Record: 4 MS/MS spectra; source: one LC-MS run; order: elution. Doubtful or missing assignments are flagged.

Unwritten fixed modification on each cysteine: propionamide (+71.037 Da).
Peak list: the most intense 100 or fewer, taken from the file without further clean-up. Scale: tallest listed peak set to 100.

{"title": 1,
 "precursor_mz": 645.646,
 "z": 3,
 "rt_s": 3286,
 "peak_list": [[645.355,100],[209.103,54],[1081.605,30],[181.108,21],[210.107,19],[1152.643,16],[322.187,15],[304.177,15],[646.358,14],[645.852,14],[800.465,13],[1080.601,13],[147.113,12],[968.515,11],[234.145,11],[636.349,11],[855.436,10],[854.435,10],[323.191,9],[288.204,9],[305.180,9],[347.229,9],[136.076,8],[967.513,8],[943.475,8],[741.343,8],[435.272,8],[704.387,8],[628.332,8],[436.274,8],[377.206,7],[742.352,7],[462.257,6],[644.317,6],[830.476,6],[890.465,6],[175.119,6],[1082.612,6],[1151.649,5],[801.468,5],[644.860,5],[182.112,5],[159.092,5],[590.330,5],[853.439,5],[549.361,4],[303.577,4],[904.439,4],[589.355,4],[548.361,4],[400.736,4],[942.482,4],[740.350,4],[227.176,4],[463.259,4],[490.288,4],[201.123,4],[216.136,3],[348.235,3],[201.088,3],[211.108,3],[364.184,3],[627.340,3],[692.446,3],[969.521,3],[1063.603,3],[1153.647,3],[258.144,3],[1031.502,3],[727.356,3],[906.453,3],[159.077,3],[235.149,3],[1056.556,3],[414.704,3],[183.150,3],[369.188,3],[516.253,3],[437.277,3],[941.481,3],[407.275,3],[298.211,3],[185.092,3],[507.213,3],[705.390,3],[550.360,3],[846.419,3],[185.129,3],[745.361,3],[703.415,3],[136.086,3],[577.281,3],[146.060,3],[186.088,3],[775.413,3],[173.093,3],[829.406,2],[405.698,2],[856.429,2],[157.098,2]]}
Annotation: nothing assigned
Peptide call: unassigned

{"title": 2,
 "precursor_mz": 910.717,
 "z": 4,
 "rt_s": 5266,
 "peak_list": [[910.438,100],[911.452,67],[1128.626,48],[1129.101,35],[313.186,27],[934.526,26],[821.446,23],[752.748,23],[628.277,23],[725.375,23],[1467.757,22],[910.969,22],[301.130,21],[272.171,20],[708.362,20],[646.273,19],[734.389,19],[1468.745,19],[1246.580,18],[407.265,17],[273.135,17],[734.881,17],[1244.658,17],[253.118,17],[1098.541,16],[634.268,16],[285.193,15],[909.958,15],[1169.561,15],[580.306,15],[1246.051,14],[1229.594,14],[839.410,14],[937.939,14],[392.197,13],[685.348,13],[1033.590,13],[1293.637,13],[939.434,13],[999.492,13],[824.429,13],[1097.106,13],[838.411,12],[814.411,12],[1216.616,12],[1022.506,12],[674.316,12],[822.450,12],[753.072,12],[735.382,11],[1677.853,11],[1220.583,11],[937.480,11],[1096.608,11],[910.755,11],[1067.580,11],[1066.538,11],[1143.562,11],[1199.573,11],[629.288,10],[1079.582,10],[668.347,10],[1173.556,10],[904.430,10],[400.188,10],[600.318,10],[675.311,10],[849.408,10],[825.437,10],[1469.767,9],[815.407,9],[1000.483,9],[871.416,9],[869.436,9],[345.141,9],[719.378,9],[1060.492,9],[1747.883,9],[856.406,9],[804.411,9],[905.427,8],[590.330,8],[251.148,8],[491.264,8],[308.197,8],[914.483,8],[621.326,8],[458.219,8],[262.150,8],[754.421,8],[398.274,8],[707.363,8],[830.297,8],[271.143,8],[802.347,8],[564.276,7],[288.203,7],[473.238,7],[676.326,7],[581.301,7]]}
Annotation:
- y3+, 458.219
- y5+, 668.347
- y6+, 725.375
- y7+, 824.429
- y10++, 590.330
- y31++, 1747.883
- b4+, 313.186
- y6-NH3+, 708.362
- a4+, 285.193
- p++++, 909.958
- y7+ iso1, 825.437
Peptide call: AAGLIPFFVVATLGTTSCCSFDNLLEVGPICHK picked at isotope +3 [possible]

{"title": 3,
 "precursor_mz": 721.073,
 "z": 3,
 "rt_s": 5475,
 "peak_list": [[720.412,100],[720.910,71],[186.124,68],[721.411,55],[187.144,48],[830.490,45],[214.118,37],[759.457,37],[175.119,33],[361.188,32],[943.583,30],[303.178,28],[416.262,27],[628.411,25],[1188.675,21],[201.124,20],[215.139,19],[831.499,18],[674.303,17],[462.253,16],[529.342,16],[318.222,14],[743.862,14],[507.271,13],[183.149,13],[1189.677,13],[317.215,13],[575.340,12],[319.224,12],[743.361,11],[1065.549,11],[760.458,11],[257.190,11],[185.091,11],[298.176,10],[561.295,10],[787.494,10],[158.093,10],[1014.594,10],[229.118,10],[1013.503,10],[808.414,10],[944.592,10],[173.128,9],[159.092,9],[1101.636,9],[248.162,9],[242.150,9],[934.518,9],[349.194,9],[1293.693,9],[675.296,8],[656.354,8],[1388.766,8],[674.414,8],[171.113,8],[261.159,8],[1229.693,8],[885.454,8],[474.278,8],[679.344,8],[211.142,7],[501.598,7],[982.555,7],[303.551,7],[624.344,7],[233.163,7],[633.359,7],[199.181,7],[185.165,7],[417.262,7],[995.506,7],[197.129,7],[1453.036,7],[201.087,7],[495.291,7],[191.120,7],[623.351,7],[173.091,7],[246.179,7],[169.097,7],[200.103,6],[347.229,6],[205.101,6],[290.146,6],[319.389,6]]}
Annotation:
- y2+, 248.162
- y3+, 347.229
- y4+, 462.253
- y5+, 575.340
- y6+, 674.414
- y7+, 787.494
- y8+, 934.518
- y9+, 1065.549
- y11+, 1293.693
- b2+, 215.139
- b10+, 982.555
- y12-H2O+, 1388.766
- b2-H2O+, 197.129
- b6-H2O+, 495.291
- b7-H2O+, 623.351
- b7-NH3+, 624.344
- a2+, 187.144
Peptide call: TIIGGAQIIDLMM(ox)LVIDVTK picked at isotope +1 [probable] or TIIGGAQIIDLM(ox)MLVIDVTK picked at isotope +1 [unlikely]
Localization is not certain.

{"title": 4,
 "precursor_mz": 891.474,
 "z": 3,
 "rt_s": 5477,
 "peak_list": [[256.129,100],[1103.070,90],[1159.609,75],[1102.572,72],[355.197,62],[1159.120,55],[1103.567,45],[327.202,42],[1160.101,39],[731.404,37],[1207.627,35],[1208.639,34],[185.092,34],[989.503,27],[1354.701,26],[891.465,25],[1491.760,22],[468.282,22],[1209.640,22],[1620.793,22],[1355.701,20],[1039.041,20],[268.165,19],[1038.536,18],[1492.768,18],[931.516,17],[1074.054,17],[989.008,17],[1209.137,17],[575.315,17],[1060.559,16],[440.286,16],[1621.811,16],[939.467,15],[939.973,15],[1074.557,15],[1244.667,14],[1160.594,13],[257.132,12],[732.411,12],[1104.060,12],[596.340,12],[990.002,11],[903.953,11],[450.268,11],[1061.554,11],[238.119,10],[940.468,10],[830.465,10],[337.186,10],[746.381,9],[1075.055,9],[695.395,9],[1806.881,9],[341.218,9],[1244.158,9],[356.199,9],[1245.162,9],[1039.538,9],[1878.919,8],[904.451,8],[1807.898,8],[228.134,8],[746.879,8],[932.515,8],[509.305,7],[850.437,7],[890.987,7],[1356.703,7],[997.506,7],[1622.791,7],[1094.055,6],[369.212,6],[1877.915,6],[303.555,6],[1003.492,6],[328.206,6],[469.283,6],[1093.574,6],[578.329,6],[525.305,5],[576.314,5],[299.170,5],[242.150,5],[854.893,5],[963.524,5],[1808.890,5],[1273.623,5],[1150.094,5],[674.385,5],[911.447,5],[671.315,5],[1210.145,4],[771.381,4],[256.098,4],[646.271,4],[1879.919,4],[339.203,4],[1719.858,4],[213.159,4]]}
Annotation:
- y5+, 575.315
- y6+, 674.385
- y7+, 731.404
- y8+, 830.465
- y9+, 931.516
- y10+, 1060.559
- y11+, 1207.627
- y12+, 1354.701
- y13+, 1491.760
- y13++, 746.381
- y14+, 1620.793
- y15+, 1719.858
- y16+, 1806.881
- y16++, 903.953
- y17+, 1877.915
- y17++, 939.467
- y18++, 989.008
- y19++, 1038.536
- y20++, 1074.054
- y21++, 1102.572
- y22++, 1159.120
- y24++, 1244.158
- b2+, 185.092
- b3+, 256.129
- b4+, 355.197
- b5+, 468.282
- b6+, 525.305
- b7+, 596.340
- b8+, 695.395
- y21-H2O++, 1093.574
- y21-NH3++, 1094.055
- y22-H2O++, 1150.094
- b3-H2O+, 238.119
- b4-H2O+, 337.186
- b5-H2O+, 450.268
- b7-H2O+, 578.329
- a3+, 228.134
- a4+, 327.202
- a5+, 440.286
- internal VL, 213.159
- internal LGA, 242.150
- internal PAV, 268.165
- internal AVLG, 341.218
- internal PAVLGA, 509.305
- b3+ iso1, 257.132
- a4+ iso1, 328.206
- b4+ iso1, 356.199
- b5+ iso1, 469.283
- y5+ iso1, 576.314
- y7+ iso1, 732.411
- y13++ iso1, 746.879
- y16++ iso1, 904.451
- y9+ iso1, 932.515
- y17++ iso1, 939.973
- y17++ iso2, 940.468
- y18++ iso1, 989.503
- y18++ iso2, 990.002
- y19++ iso1, 1039.041
- y19++ iso2, 1039.538
- y10+ iso1, 1061.554
- y20++ iso1, 1074.557
- y20++ iso2, 1075.055
- y21++ iso1, 1103.070
- y21++ iso2, 1103.567
- y21++ iso3, 1104.060
- y11+ iso1, 1208.639
- y11+ iso2, 1209.640
- y24++ iso1, 1244.667
- y24++ iso2, 1245.162
- y12+ iso1, 1355.701
- y12+ iso2, 1356.703
- y13+ iso1, 1492.768
- y14+ iso1, 1621.811
- y16+ iso1, 1807.898
- y16+ iso2, 1808.890
- y17+ iso1, 1878.919
- y17+ iso2, 1879.919
Peptide call: SPAVLGAVVASVEHFFETVGVSLAER picked at isotope +1 [confident]

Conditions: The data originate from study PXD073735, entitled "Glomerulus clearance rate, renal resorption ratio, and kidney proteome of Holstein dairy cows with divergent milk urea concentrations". Source species: Bos taurus. Conditions of this sample: strain: German Holstein; material: kidney cortex and medulla; medium: total mixed ration, 15% crude protein. Proteins were cut into peptides with trypsin. The instrument used was Q Exactive HF.